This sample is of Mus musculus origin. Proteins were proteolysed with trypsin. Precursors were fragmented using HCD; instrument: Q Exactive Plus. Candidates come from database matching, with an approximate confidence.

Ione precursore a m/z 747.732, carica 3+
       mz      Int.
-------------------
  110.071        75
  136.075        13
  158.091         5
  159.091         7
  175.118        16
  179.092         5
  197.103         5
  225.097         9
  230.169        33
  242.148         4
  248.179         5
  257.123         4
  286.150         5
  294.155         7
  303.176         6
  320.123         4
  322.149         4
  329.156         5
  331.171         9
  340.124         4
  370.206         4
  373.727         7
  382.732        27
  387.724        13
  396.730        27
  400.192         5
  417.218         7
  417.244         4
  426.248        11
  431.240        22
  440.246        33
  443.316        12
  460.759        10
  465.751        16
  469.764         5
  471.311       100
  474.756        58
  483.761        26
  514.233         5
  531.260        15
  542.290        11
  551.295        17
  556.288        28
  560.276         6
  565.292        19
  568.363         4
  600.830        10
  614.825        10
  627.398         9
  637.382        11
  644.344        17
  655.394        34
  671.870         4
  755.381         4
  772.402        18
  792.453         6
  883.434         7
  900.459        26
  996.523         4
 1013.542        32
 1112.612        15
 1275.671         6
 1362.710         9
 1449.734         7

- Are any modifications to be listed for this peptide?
  Yes. Reportable: acetylation on the N-terminus and a TMT 6/10/11-plex tag on K2.

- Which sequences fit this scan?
  (ac)-AK(tmt)PSHSSYVLQQLNNQR
Probability: 99%

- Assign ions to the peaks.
  175.12 y1
303.18 y2
417.22 y3
531.26 y4
644.34 y5
772.40 y6
900.46 y7
1013.54 y8
1112.61 y9
1275.67 y10
1362.71 y11
1449.73 y12
471.31 b2
568.36 b3
655.39 b4
792.45 b5
396.73 b5++
440.25 b6++
483.76 b7++
565.29 b8++
614.83 b9++
158.09 y1-NH3
286.15 y2-NH3
400.19 y3-NH3
514.23 y4-NH3
755.38 y6-NH3
883.43 y7-NH3
996.52 y8-NH3
637.38 b4-H2O
387.72 b5-H2O++
431.24 b6-H2O++
474.76 b7-H2O++
556.29 b8-H2O++
443.32 a2
627.40 a4
197.10 int(SH-CO)
225.10 int(SH)
242.15 int(LQ)
257.12 int(QQ)
322.15 int(PSH)
370.21 int(LQQ)
110.07 immonium H
136.08 immonium Y
230.17 cleaved tag

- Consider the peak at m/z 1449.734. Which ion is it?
  The annotation at m/z 1449.734 is y12, which stands for the last 12 residues (SSYVLQQLNNQR), charge 1+.

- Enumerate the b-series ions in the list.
  b2, b3, b4, b5, b6, b7, b8 and b9.

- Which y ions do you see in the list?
  y1, y2, y3, y4, y5, y6, y7, y8, y9, y10, y11 and y12.

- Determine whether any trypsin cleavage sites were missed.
  No missed cleavages.